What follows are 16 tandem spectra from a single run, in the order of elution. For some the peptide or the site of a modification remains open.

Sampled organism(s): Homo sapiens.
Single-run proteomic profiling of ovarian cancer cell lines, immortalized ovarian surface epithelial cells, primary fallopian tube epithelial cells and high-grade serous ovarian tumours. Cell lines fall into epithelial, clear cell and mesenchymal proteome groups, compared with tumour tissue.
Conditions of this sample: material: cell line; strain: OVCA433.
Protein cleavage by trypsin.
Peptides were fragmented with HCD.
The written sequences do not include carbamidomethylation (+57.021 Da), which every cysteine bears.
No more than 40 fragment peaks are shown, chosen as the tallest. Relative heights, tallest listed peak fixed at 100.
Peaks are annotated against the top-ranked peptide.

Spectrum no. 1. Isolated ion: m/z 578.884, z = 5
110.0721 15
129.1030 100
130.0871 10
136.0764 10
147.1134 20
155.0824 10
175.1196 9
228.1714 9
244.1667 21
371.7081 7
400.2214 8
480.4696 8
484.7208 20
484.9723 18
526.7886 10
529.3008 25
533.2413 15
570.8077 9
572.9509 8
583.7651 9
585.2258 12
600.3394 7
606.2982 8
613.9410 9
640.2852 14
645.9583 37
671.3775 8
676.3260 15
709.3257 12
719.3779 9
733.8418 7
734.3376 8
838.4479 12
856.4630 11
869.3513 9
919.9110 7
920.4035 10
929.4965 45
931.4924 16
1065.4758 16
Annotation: 147.1134 (y1) | 709.3257 (y5) | 869.3513 (y6) | 484.7208 (y7++) | 1065.4758 (y8) | 533.2413 (y8++) | 583.7651 (y9++) | 676.3260 (y11++) | 733.8418 (y12++) | 919.9110 (y17++) | 645.9583 (y18+++) | 529.3008 (b5) | 600.3394 (b6) | 671.3775 (b7) | 856.4630 (b10) | 129.1030 (y1-H2O) | 130.0871 (y1-NH3) | 838.4479 (b10-H2O) | 155.0824 (int PG) | 110.0721 (H immonium) | 734.3376 (y12++ isotope)
Peptide candidates:
1) TSIVQAAAGGVPGGGSNN(deam)GKTPVCHQCHK	95%

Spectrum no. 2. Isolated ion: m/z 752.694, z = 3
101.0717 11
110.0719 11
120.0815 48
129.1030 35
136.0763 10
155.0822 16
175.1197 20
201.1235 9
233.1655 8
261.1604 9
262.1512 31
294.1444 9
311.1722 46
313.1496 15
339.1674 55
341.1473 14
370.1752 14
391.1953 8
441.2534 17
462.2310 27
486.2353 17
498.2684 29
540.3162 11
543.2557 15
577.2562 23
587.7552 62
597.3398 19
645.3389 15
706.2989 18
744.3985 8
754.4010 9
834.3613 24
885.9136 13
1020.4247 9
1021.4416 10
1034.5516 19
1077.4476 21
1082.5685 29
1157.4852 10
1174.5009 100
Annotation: 175.1197 (y1) | 262.1512 (y2) | 391.1953 (y3) | 462.2310 (y4) | 577.2562 (y5) | 706.2989 (y6) | 834.3613 (y7) | 1020.4247 (y9) | 1077.4476 (y10) | 1174.5009 (y11) | 587.7552 (y11++) | 885.9136 (y17++) | 339.1674 (b3) | 486.2353 (b4) | 543.2557 (b5) | 1082.5685 (b10) | 1157.4852 (y11-NH3) | 311.1722 (a3) | 155.0822 (int GP) | 233.1655 (int IF-CO) | 261.1604 (int IF) | 313.1496 (int PSQ) | 341.1473 (int PGGE) | 370.1752 (int GPSQ) | 540.3162 (int PSQKV) | 101.0717 (Q immonium) | 120.0815 (F immonium)
Peptide candidates:
1) (pyro)-QNIFGPSQKVPGGEQEDAESR	99%

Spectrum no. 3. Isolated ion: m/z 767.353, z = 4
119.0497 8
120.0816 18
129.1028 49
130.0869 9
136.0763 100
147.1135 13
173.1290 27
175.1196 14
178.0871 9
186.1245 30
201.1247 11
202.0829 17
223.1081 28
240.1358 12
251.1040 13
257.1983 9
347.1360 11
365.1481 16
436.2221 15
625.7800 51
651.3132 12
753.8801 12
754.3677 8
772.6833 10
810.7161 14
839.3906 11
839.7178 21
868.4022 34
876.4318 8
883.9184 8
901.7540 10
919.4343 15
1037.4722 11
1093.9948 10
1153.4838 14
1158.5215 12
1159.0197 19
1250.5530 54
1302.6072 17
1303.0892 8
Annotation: 175.1196 (y1) | 651.3132 (y5) | 839.3906 (y7) | 1250.5530 (y11) | 625.7800 (y11++) | 753.8801 (y13++) | 883.9184 (y15++) | 919.4343 (y16++) | 1093.9948 (y19++) | 1158.5215 (y20++) | 772.6833 (y20+++) | 868.4022 (y23+++) | 251.1040 (b2) | 365.1481 (b3) | 347.1360 (b3-H2O) | 223.1081 (a2) | 173.1290 (int SI-CO) | 201.1247 (int SI) | 202.0829 (int SN) | 257.1983 (int KK) | 120.0816 (F immonium) | 136.0763 (Y immonium) | 1159.0197 (y20++ isotope)
Peptide candidates:
1) YSNVSSIEDSFAMEKKPPCGSTPYSER	99%

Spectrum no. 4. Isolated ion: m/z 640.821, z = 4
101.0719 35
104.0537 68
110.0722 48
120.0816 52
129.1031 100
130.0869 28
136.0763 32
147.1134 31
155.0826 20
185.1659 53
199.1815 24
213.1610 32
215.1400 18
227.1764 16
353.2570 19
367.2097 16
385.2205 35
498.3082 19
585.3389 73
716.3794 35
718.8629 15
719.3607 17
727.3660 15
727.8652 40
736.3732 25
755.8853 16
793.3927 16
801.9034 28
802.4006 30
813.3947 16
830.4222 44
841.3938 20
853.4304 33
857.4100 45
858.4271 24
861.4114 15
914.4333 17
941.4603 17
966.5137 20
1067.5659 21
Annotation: 147.1134 (y1) | 385.2205 (y3) | 498.3082 (y4) | 585.3389 (y5) | 716.3794 (y6) | 830.4222 (y7) | 736.3732 (b13++) | 801.9034 (b14++) | 129.1031 (y1-H2O) | 130.0869 (y1-NH3) | 367.2097 (y3-H2O) | 813.3947 (y7-NH3) | 941.4603 (y8-NH3) | 727.3660 (b13-H2O++) | 727.8652 (b13-NH3++) | 857.4100 (b15-NH3++) | 914.4333 (b16-NH3++) | 199.1815 (int LL-CO) | 227.1764 (int LL) | 101.0719 (Q immonium) | 104.0537 (M immonium) | 110.0722 (H immonium) | 802.4006 (b14++ isotope)
Peptide candidates:
1) (carb)-KLLEGEESRLESGMQNMSIHTK	90%

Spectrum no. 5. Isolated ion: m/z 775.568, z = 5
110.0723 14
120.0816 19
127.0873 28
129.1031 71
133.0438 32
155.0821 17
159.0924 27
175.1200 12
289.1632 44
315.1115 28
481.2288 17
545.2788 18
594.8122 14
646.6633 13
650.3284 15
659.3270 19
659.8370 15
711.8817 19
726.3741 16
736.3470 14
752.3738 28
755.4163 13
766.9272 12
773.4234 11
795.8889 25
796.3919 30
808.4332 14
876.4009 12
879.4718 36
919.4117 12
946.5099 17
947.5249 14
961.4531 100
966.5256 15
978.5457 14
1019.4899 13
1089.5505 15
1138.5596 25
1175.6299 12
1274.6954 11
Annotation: 175.1200 (y1) | 289.1632 (y2) | 736.3470 (y6) | 961.4531 (y8) | 481.2288 (y8++) | 1089.5505 (y9) | 545.2788 (y9++) | 594.8122 (y10++) | 659.3270 (y11++) | 752.3738 (y12++) | 795.8889 (y13++) | 919.4117 (y15++) | 155.0821 (b2) | 315.1115 (b3) | 650.3284 (y11-H2O++) | 127.0873 (a2) | 110.0723 (H immonium) | 120.0816 (F immonium) | 133.0438 (C(cam) immonium) | 159.0924 (W immonium) | 796.3919 (y13++ isotope)
Peptide candidates:
1) GPCVAVLEDHDKHVFGGFASCSWEVKPQFQGDNR	90%

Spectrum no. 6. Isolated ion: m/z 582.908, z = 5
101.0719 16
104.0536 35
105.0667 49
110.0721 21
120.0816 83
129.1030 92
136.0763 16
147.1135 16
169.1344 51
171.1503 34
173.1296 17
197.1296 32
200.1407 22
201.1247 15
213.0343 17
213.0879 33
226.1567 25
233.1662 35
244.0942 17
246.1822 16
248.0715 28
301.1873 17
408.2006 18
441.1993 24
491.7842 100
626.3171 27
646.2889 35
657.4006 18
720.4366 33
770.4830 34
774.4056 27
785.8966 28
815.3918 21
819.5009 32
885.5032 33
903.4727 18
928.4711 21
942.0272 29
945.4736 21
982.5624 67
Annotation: 147.1135 (y1) | 301.1873 (y3) | 657.4006 (y6) | 770.4830 (y7) | 885.5032 (y8) | 982.5624 (y9) | 491.7842 (y9++) | 646.2889 (b6) | 945.4736 (b9) | 785.8966 (b15++) | 129.1030 (y1-H2O) | 226.1567 (y2-H2O) | 441.1993 (int PDLD) | 626.3171 (int PKVEGD) | 101.0719 (Q immonium) | 104.0536 (M immonium)
Peptide candidates:
1) VKGDMDVSLPKVEGDMQVPDLDIKGPK	90%

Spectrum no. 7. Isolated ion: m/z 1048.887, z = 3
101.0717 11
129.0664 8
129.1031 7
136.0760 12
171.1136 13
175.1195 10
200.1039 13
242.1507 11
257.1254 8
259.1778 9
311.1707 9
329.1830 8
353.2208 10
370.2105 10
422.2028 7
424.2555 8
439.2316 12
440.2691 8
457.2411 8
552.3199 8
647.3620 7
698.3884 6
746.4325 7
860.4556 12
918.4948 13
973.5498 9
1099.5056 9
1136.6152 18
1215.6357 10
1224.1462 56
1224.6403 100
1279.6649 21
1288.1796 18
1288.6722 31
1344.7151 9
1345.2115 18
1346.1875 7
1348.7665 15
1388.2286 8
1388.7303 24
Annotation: 175.1195 (y1) | 647.3620 (y5) | 746.4325 (y6) | 860.4556 (y7) | 973.5498 (y8) | 1136.6152 (y9) | 1348.7665 (y11) | 918.4948 (y15++) | 1224.1462 (y21++) | 1288.1796 (y22++) | 1344.7151 (y23++) | 1388.2286 (y24++) | 171.1136 (b2) | 242.1507 (b3) | 370.2105 (b4) | 457.2411 (b5) | 698.3884 (b7) | 1215.6357 (y21-NH3++) | 1279.6649 (y22-NH3++) | 439.2316 (b5-H2O) | 552.3199 (b6-H2O) | 129.0664 (int GA) | 200.1039 (int AQ) | 257.1254 (int GAQ) | 311.1707 (int QSI-H2O) | 329.1830 (int QSI) | 101.0717 (Q immonium) | 136.0760 (Y immonium) | 1224.6403 (y21++ isotope) | 1288.6722 (y22++ isotope) | 1345.2115 (y23++ isotope) | 1388.7303 (y24++ isotope)
Peptide candidates:
1) LGAQSIQPTANLDRTDDLVYLNVMELVR	99%

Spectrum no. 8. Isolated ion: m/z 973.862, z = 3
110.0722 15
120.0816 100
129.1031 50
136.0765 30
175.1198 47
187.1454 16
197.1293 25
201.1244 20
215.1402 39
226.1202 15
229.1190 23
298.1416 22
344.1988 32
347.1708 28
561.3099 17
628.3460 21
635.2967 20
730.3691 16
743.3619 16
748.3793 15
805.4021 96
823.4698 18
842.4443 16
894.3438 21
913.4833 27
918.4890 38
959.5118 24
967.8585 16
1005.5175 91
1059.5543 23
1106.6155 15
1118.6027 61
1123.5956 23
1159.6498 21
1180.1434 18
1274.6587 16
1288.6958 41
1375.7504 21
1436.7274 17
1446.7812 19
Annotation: 175.1198 (y1) | 347.1708 (y3) | 635.2967 (y5) | 748.3793 (y6) | 805.4021 (y7) | 918.4890 (y8) | 1005.5175 (y9) | 1118.6027 (y10) | 1288.6958 (y12) | 1375.7504 (y13) | 1446.7812 (y14) | 823.4698 (y16++) | 1059.5543 (y20++) | 1123.5956 (y21++) | 1180.1434 (y22++) | 215.1402 (b2) | 561.3099 (b5) | 1159.6498 (b10) | 1274.6587 (b11) | 730.3691 (y6-H2O) | 197.1293 (b2-H2O) | 344.1988 (b3-H2O) | 187.1454 (a2) | 967.8585 (precursor-H2O+++) | 201.1244 (int LS) | 229.1190 (int EV) | 120.0816 (F immonium)
Peptide candidates:
1) LTFAQLKEEVDKAASGLLSIGLCKGDR	99%

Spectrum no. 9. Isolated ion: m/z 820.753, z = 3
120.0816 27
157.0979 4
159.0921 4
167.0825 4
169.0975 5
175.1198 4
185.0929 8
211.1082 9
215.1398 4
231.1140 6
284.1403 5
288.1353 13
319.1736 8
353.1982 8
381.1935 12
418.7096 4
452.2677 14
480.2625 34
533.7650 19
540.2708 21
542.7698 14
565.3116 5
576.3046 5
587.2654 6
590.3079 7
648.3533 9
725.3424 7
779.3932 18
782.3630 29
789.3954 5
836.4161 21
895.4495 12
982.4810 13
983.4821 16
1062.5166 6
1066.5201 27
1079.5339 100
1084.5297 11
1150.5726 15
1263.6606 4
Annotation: 175.1198 (y1) | 319.1736 (y3) | 565.3116 (y5) | 725.3424 (y6) | 782.3630 (y7) | 895.4495 (y8) | 982.4810 (y9) | 1079.5339 (y10) | 540.2708 (y10++) | 1150.5726 (y11) | 1263.6606 (y12) | 211.1082 (b2) | 1062.5166 (y10-NH3) | 157.0979 (int VG) | 167.0825 (int PS-H2O) | 169.0975 (int PA) | 185.0929 (int PS) | 215.1398 (int TL) | 284.1403 (int PW) | 381.1935 (int PPW) | 480.2625 (int PPWV) | 648.3533 (int PPWVPA) | 120.0816 (F immonium) | 159.0921 (W immonium) | 983.4821 (y9 isotope)
Peptide candidates:
1) (ac)-APPWVPAMGFTLAPSLGCFVGSR	99%

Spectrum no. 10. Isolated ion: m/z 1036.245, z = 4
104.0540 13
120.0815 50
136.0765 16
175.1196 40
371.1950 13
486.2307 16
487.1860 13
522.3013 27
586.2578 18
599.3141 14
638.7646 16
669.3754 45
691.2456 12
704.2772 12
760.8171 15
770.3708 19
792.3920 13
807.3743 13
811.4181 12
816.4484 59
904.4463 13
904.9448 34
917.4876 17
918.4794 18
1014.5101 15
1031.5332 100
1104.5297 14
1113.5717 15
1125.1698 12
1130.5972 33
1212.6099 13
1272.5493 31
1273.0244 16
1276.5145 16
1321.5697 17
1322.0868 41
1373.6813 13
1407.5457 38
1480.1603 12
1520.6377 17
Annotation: 175.1196 (y1) | 522.3013 (y4) | 669.3754 (y5) | 816.4484 (y6) | 917.4876 (y7) | 1031.5332 (y8) | 1130.5972 (y9) | 1276.5145 (b11) | 638.7646 (b11++) | 1407.5457 (b12) | 704.2772 (b12++) | 1520.6377 (b13) | 760.8171 (b13++) | 1321.5697 (b24++) | 1014.5101 (y8-NH3) | 1113.5717 (y9-NH3) | 371.1950 (int QEL) | 104.0540 (M immonium) | 120.0815 (F immonium)
Peptide candidates:
1) (ac)-GGEQEEERFDGMLLAMAQQHEGGVQELVNTFFSFLR	90%

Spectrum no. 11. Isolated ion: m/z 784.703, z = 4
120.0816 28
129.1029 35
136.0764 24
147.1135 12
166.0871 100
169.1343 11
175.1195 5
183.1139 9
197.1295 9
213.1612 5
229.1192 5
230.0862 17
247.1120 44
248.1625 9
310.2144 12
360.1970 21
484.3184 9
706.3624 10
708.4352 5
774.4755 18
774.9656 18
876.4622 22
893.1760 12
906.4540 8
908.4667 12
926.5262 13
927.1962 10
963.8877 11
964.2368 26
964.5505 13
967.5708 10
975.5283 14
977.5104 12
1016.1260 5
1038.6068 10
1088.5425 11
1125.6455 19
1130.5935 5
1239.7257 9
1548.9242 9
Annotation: 147.1135 (y1) | 248.1625 (y2) | 708.4352 (y6) | 967.5708 (y8) | 1038.6068 (y9) | 1125.6455 (y10) | 774.4755 (y14++) | 1016.1260 (y18++) | 893.1760 (y24+++) | 963.8877 (y26+++) | 247.1120 (b2) | 360.1970 (b3) | 129.1029 (y1-H2O) | 183.1139 (b2-CH4SO) | 310.2144 (int LPV) | 484.3184 (int KELL) | 120.0816 (F immonium)
Peptide candidates:
1) VM(ox)LVNSMNTVKELLPVLISAMKIFVTTK	90%

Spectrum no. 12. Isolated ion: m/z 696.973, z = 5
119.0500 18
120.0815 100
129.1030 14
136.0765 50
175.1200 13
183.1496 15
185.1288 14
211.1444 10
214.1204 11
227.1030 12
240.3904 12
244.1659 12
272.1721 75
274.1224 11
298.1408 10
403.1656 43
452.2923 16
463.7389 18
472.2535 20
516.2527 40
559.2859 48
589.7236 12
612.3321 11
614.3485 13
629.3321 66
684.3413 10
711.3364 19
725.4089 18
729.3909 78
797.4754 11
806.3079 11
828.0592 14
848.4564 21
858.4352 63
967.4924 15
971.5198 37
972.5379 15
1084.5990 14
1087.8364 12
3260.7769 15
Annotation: 175.1200 (y1) | 272.1721 (y2) | 472.2535 (y4) | 559.2859 (y5) | 729.3909 (y7) | 858.4352 (y8) | 971.5198 (y9) | 1084.5990 (y10) | 848.4564 (y15++) | 274.1224 (b2) | 403.1656 (b3) | 516.2527 (b4) | 629.3321 (b5) | 183.1496 (int LP-CO) | 185.1288 (int AI) | 211.1444 (int LP) | 227.1030 (int PE) | 298.1408 (int PEA) | 136.0765 (Y immonium)
Peptide candidates:
1) ICELLPEAAINDVYLAPLLQCLIEGLSAEPR	90%

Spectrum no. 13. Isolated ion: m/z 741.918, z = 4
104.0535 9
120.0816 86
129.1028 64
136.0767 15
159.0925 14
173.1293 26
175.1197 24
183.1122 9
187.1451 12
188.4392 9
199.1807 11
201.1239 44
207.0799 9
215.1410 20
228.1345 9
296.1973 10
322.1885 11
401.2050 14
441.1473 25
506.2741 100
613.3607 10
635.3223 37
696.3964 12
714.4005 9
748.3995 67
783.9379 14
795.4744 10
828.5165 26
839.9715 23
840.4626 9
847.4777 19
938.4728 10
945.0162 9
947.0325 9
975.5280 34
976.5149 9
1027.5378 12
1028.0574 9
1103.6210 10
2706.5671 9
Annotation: 175.1197 (y1) | 322.1885 (y2) | 506.2741 (y4) | 635.3223 (y5) | 748.3995 (y6) | 847.4777 (y7) | 975.5280 (y8) | 1103.6210 (y9) | 839.9715 (y13++) | 947.0325 (y15++) | 201.1239 (b2) | 613.3607 (b6) | 714.4005 (b7) | 183.1122 (b2-H2O) | 296.1973 (b3-H2O) | 696.3964 (b7-H2O) | 173.1293 (a2) | 187.1451 (int TL-CO) | 215.1410 (int TL) | 228.1345 (int QV) | 401.2050 (int TLAD) | 120.0816 (F immonium) | 136.0767 (Y immonium) | 159.0925 (W immonium)
Peptide candidates:
1) VTLADITVVCTLLWLYKQVLEPSFR	99%

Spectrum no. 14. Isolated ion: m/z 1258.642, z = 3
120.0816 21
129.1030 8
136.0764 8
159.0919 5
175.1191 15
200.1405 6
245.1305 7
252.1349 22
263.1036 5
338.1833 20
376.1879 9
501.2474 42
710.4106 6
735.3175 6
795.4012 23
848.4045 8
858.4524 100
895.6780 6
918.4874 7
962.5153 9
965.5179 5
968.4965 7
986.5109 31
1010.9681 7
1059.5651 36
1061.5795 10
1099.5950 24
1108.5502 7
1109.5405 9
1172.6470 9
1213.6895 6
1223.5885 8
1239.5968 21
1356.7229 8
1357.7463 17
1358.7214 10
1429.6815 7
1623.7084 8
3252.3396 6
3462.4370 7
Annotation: 175.1191 (y1) | 338.1833 (y2) | 501.2474 (y3) | 858.4524 (y6) | 986.5109 (y7) | 1099.5950 (y8) | 1356.7229 (y11) | 735.3175 (b6) | 848.4045 (b7) | 1108.5502 (b9) | 1239.5968 (b10) | 245.1305 (int LM) | 120.0816 (F immonium) | 136.0764 (Y immonium)
Peptide candidates:
1) FIACNEIFLMPATVFMLFSGQGSLLQPFIYYR	90%

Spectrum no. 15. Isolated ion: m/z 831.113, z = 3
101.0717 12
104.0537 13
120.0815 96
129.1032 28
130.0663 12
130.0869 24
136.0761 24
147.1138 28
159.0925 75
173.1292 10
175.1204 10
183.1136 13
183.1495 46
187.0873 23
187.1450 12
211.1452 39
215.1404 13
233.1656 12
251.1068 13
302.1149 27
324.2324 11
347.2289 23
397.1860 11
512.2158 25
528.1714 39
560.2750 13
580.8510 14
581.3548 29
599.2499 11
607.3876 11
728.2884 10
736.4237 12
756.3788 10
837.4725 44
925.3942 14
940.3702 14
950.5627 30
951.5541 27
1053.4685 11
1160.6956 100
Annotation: 147.1138 (y1) | 347.2289 (y3) | 607.3876 (y5) | 736.4237 (y6) | 837.4725 (y7) | 950.5627 (y8) | 1160.6956 (y10) | 580.8510 (y10++) | 397.1860 (b3) | 512.2158 (b4) | 599.2499 (b5) | 728.2884 (b6) | 129.1032 (y1-H2O) | 130.0869 (y1-NH3) | 940.3702 (b8-H2O) | 1053.4685 (b9-H2O) | 183.1136 (a2) | 183.1495 (int LP-CO) | 187.1450 (int TI-CO) | 211.1452 (int LP) | 215.1404 (int TI) | 302.1149 (int WD) | 101.0717 (Q immonium) | 120.0815 (F immonium) | 159.0925 (W immonium)
Peptide candidates:
1) (pyro)-QVWDSEETIFLPLLTEFLSIK	99%

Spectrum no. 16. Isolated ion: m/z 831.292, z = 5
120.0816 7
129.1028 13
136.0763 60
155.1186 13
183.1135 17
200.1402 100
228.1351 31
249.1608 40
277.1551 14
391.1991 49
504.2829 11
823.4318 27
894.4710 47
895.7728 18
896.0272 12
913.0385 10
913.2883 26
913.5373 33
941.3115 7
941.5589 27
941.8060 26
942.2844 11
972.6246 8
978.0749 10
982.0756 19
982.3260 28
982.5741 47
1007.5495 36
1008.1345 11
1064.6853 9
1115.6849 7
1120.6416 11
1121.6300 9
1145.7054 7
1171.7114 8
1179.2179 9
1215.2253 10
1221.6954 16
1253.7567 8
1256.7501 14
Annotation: 823.4318 (y7) | 894.4710 (y8) | 1007.5495 (y9) | 1120.6416 (y10) | 1221.6954 (y11) | 228.1351 (b2) | 391.1991 (b3) | 504.2829 (b4) | 129.1028 (y1-H2O) | 200.1402 (a2) | 249.1608 (int LY-CO) | 277.1551 (int LY) | 120.0816 (F immonium) | 136.0763 (Y immonium)
Peptide candidates:
1) NLYIAGFSLLLSFLLRRLVTLISQQATLLASNEAFKK	60%